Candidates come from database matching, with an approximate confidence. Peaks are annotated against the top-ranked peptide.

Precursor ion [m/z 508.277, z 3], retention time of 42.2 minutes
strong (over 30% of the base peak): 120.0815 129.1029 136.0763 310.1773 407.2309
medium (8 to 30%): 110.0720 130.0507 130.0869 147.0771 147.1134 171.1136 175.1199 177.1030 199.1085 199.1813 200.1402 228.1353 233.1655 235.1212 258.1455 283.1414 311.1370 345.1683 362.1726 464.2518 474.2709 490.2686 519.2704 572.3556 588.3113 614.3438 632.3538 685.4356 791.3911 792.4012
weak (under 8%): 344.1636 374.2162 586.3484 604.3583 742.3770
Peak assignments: 147.1134 -> y(1), 474.2709 -> y(4), 588.3113 -> y(5), 792.4012 -> y(7), 235.1212 -> b(2), 519.2704 -> b(5), 632.3538 -> b(6), 129.1029 -> y(1)-H2O, 130.0869 -> y(1)-NH3, 258.1455 -> y(2)-NH3, 345.1683 -> b(3)-H2O, 614.3438 -> b(6)-H2O, 604.3583 -> a(6), 171.1136 -> internal GL, 200.1402 -> internal QV-CO, 228.1353 -> internal QV, 110.0720 -> immonium H, 120.0815 -> immonium F
Putative IDs: {"HPQVGLVGFNAQQK": "99%"}
PTMs: none; Chemical formula: C68H107N21O19; Theoretical neutral mass: 1521.8052 Da; Cleavages seen: 7 of 13; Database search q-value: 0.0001; Protein: Ammonium transport protein amtB (amtB/amt1, Q1PV65); Order taken from the database: H1-P2, Q3-G5, G8-F9, A11-Q13

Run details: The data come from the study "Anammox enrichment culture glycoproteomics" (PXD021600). Species listed for the study: Candidatus Kuenenia stuttgartensis and Candidatus Brocadia sapporoensis. Sample details: material: enrichment culture biomass. The protease used was trypsin. Instrument used: Q Exactive. Fragmentation used: HCD.